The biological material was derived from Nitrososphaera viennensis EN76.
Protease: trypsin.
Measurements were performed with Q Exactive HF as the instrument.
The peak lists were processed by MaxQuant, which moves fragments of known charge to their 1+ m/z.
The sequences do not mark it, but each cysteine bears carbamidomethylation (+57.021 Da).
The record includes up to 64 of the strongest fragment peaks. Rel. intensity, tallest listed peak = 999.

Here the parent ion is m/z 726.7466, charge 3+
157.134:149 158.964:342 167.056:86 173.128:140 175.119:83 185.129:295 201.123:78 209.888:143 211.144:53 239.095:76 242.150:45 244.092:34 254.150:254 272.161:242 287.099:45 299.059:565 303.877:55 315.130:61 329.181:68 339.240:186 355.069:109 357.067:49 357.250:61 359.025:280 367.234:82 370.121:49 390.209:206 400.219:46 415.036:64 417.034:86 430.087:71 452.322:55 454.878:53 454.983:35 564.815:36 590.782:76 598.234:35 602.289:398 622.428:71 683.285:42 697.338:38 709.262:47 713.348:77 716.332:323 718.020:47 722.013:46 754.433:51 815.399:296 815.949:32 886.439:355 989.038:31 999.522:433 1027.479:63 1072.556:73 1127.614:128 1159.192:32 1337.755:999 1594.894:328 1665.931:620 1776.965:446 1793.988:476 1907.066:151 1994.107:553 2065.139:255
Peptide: IASIQASGLPLKLAVNPDTNR
Conf.: confident, 99%
Modified residues: none; Chemical formula: C95H164N28O30; Theoretical neutral mass: 2177.2168 Da; Matched intensity: 73%; Cleavages seen: 16 of 20; Source protein: 40-residue YVTN family beta-propeller repeat protein (NVIE_012200, A0A060HIV7); Position in protein: 89-109; Residues whose order the peaks leave open: G8-L9, P10-L11, P17-D18, T19-N20
Fragment assignments:
157.134 149 a2
158.964 342 n/a
167.056 86 n/a
173.128 140 int. SI-CO
175.119 83 y1
185.129 295 b2
201.123 78 int. SI
209.888 143 n/a
211.144 53 int. LP
239.095 76 n/a
242.150 45 int. IQ
244.092 34 n/a
254.150 254 b3-H2O
272.161 242 b3
287.099 45 n/a
299.059 565 n/a
303.877 55 n/a
315.130 61 n/a
329.181 68 int. SIQ
339.240 186 int. PLK
355.069 109 n/a
357.067 49 n/a
357.250 61 n/a
359.025 280 n/a
367.234 82 b4-H2O
370.121 49 n/a
390.209 206 y3
400.219 46 int. ASIQ
415.036 64 n/a
417.034 86 n/a
430.087 71 n/a
452.322 55 int. LPLK
454.878 53 n/a
454.983 35 n/a
564.815 36 n/a
590.782 76 n/a
598.234 35 n/a
602.289 398 y5
622.428 71 int. PLKLAV
683.285 42 n/a
697.338 38 n/a
709.262 47 n/a
713.348 77 n/a
716.332 323 y6
718.020 47 n/a
722.013 46 n/a
754.433 51 y14 2+
815.399 296 y7
815.949 32 n/a
886.439 355 y8
989.038 31 y19-NH3 2+
999.522 433 y9
1027.479 63 n/a
1072.556 73 n/a
1127.614 128 y10
1159.192 32 n/a
1337.755 999 y12
1594.894 328 y15
1665.931 620 y16
1776.965 446 y17-NH3
1793.988 476 y17
1907.066 151 y18
1994.107 553 y19
2065.139 255 y20